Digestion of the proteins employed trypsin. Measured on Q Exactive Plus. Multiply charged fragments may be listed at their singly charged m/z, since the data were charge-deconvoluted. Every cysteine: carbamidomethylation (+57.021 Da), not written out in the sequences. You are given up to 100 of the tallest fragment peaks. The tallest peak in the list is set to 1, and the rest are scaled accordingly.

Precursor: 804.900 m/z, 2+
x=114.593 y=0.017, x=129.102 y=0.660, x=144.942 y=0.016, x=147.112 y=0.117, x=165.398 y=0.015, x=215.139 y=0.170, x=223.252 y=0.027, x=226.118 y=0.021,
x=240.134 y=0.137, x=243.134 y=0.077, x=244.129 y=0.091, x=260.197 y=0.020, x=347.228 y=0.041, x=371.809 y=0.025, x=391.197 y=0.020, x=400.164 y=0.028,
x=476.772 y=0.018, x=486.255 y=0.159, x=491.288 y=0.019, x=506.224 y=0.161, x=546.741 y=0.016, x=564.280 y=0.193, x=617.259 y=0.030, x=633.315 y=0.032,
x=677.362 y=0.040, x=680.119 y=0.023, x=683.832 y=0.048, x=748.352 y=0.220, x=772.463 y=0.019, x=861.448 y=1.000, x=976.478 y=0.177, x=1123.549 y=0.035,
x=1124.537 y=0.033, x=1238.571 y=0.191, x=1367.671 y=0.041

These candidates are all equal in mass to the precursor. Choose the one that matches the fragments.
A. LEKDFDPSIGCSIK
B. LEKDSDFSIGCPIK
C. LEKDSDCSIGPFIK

Answer: A, LEKDFDPSIGCSIK.

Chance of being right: 99%
Peaks accounted for: 147.112 y1 +K, 260.197 y2 +I, 347.228 y3 +S, 564.280 y5 +GC, 677.362 y6 +I, 861.448 y8 +PS, 976.478 y9 +D, 1123.549 y10 +F, 1238.571 y11 +D, 683.832 y12 2+ +K, 243.134 b2 +LE, 486.255 b4 +KD, 633.315 b5 +F, 748.352 b6 +D, 129.102 y1-H2O, 215.139 a2, 244.129 KD internal, 391.197 KDF internal, 506.224 KDFD internal